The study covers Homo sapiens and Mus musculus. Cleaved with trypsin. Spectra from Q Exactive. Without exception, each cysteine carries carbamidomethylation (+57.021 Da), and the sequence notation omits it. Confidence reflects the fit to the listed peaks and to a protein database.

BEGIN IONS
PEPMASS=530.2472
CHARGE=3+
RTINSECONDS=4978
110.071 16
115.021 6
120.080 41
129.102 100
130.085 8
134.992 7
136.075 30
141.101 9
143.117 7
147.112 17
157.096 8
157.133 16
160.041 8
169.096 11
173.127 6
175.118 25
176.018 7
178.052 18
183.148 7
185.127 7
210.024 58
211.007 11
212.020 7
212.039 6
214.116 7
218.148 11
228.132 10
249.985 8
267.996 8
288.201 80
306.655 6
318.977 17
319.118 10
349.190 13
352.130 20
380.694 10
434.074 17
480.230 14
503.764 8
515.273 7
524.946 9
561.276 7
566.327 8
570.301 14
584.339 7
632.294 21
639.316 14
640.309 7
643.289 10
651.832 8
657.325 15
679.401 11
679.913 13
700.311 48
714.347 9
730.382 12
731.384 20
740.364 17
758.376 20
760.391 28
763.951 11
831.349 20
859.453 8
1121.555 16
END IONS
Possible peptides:
1) ALRDNSTMGYMMAK | firm
Calculated mass: 1587.7208 Da
Precursor mass error: -0.6 ppm
Matched intensity: 40%
Fragment assignments: 129.102 [y1-H2O+]; 130.085 [y1-NH3+]; 136.075 [Y immonium]; 147.112 [y1+]; 157.133 [a2+]; 185.127 [b2+]; 218.148 [y2+]; 349.190 [y3+]; 352.130 [int MGY]; 480.230 [y4+]; 570.301 [b5+]; 639.316 [b6-H2O+]; 640.309 [b6-NH3+]; 643.289 [y5+]; 657.325 [b6+]; 700.311 [y6+]; 730.382 [a7+]; 740.364 [b7-H2O+]; 758.376 [b7+]; 831.349 [y7+]